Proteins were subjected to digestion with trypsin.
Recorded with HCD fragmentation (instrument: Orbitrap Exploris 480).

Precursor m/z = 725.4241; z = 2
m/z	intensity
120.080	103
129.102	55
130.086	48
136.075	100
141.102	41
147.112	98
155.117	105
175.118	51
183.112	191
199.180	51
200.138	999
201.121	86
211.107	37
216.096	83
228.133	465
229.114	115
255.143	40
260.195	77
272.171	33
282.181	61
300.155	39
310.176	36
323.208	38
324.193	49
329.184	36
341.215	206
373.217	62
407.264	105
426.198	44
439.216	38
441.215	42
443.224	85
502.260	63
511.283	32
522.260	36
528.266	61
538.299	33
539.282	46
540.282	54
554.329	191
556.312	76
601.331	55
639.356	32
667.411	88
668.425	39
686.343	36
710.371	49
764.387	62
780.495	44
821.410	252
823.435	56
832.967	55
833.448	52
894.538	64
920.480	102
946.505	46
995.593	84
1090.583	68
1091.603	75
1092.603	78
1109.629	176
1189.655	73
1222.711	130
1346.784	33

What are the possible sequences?
NLLNTNLLFFLK (0.99)

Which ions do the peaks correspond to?
m/z 120.080: Imm-F
m/z 129.102: y1-H2O
m/z 130.086: y1-NH3
m/z 147.112: y1
m/z 200.138: a2
m/z 211.107: b2-NH3
m/z 216.096: internal-NT
m/z 228.133: b2
m/z 260.195: y2
m/z 323.208: b3-H2O
m/z 324.193: b3-NH3
m/z 341.215: b3
m/z 407.264: y3
m/z 443.224: internal-LNTN
m/z 538.299: b5-H2O
m/z 539.282: b5-NH3
m/z 554.329: y4
m/z 667.411: y5
m/z 780.495: y6
m/z 894.538: y7
m/z 995.593: y8
m/z 1092.603: y9-NH3
m/z 1109.629: y9
m/z 1222.711: y10
Likely co-fragmented peptide: EVVEAVTIVETPPM[Oxidation]VVVGIVGYVETPR [z=4] - y1 175.118, y2 272.171, y3 373.217, y4 502.260, b5 528.266, y5 601.331, y6 764.387, y7 821.410, y8 920.480, y10 1090.583, y11 1189.655